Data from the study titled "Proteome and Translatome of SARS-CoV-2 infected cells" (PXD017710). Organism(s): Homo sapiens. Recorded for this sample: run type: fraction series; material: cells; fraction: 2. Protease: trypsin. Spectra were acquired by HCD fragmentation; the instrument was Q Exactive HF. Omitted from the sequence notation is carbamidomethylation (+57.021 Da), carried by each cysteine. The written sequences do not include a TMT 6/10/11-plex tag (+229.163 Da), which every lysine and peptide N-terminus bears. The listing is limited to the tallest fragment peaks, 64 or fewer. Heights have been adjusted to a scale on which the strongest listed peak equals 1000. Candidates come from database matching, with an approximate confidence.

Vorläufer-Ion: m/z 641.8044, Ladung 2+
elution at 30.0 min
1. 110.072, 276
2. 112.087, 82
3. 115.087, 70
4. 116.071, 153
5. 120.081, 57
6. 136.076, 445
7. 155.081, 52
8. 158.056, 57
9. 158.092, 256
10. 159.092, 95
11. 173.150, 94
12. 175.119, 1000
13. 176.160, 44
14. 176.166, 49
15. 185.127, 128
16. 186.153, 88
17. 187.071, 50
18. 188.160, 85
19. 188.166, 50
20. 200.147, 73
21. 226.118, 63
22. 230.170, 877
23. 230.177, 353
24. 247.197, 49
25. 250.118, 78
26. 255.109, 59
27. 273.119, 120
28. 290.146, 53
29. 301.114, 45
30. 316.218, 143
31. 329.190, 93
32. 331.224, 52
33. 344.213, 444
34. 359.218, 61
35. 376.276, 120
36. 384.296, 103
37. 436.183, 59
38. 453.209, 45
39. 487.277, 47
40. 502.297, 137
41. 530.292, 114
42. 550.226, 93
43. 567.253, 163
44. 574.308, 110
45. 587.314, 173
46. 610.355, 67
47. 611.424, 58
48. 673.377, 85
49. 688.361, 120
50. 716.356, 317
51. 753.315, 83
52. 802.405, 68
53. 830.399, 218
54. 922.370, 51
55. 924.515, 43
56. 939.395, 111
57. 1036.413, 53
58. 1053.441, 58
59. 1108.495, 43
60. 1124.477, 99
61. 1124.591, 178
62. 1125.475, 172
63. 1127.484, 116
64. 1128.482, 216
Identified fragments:
y1+: 175.119
y2+: 290.146
y3+: 453.209
y4+: 567.253
y6+: 753.315
y7+: 939.395
b1+: 344.213
b2+: 530.292
b3+: 587.314
b4+: 716.356
b5+: 830.399
b7+: 1108.495
y1-NH3+: 158.092
y2-NH3+: 273.119
y3-NH3+: 436.183
y4-NH3+: 550.226
y7-NH3+: 922.370
a1+: 316.218
a2+: 502.297
a4+: 688.361
a5+: 802.405
internal GE: 187.071
internal GEN: 301.114
imm R-NH3: 112.087
imm Y: 136.076
imm W: 159.092
intact tag: 230.170
Likeliest peptide: NWGENYDR (confidence 99%)
PTMs: only the fixed ones
Formula: C53[13C]4H80N15[15N]O18
Error: +0.1 ppm
Bonds covered: 7 of 7
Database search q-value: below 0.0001
Source protein: Molybdate-anion transporter (MFSD5, Q6N075)
Position in protein: 221-228
Organism: Homo sapiens
Neutral mass: 1281.594 Da